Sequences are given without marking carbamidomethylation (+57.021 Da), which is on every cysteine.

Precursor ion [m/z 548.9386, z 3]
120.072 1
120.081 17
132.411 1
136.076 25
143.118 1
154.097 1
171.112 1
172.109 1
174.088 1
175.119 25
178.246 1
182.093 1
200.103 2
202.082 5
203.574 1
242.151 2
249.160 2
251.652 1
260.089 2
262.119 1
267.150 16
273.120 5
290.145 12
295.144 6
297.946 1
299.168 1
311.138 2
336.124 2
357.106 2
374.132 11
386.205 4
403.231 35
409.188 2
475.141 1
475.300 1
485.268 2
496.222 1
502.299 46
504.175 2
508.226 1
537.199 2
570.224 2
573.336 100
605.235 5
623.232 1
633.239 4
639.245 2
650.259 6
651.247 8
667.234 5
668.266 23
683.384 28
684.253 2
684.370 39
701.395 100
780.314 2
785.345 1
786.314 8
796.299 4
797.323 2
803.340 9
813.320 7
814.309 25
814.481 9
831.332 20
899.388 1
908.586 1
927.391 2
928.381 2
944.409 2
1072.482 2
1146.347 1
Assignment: FFNSGDYIQAVLDR
Estimated probability: 99%
Chemical formula: C75H109N19O23
Error: -0.2 ppm
Intensity explained: 90%
Bond coverage: 11 of 13
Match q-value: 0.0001
Stretches of unproven order: G5-D6
Peak labels: y1 175.119, y2 290.145, y3 403.231, y4 502.299, y4(2+) 251.652, y5 573.336, y6 701.395, y7 814.481, b2 295.144, b3 409.188, b4 496.222, b6 668.266, b7 831.332, b8 944.409, b9 1072.482, y2-NH3 273.120, y3-NH3 386.205, y4-NH3 485.268, y6-H2O 683.384, y6-NH3 684.370, b6-H2O 650.259, b6-NH3 651.247, b7-H2O 813.320, b7-NH3 814.309, b8-NH3 927.391, a2 267.150, a7 803.340, internal AV-CO 143.118, internal AV 171.112, internal QA-CO 172.109, internal NS-CO 174.088, internal QA 200.103, internal NS 202.082, internal IQ 242.151, internal SGD 260.089, internal FN 262.119, internal NSGD 374.132, imm(F) 120.081, imm(Y) 136.076

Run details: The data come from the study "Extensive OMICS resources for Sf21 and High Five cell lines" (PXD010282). Organisms in this study: Spodoptera frugiperda and Trichoplusia ni. Recorded for this sample: strain: High Five; material: cells; extract: tryptic peptides, high pH reversed-phase prefractionated; method: MaxQuant Andromeda peak list, HCD FTMS. The peptides result from digestion with trypsin. Fragment m/z values are singly charged equivalents where a charge could be assigned, and as recorded otherwise.